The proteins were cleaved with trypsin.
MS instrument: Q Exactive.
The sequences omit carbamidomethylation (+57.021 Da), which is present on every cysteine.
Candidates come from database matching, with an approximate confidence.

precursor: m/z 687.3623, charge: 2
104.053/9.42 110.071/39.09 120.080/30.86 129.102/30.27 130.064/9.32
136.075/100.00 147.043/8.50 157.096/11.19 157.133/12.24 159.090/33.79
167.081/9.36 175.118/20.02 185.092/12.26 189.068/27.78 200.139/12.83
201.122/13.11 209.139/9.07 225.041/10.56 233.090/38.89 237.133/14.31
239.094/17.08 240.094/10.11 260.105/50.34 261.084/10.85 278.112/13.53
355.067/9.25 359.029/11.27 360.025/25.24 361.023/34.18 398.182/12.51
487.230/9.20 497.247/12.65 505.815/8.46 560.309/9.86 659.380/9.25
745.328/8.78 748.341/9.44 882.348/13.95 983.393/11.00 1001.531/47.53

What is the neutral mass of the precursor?
A neutral mass of 1372.710 Da follows from (m/z − 1.00728) × 2.

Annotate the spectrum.
ion	m/z
imm(M)	104.053
y1	175.118
b2	189.068
b3	260.105
b6	487.230
y5	560.309
y6	659.380
y10	1001.531

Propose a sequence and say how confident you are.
{"MGAIGGDIVQGVTR": "99%"}

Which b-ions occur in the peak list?
b2, b3 and b6.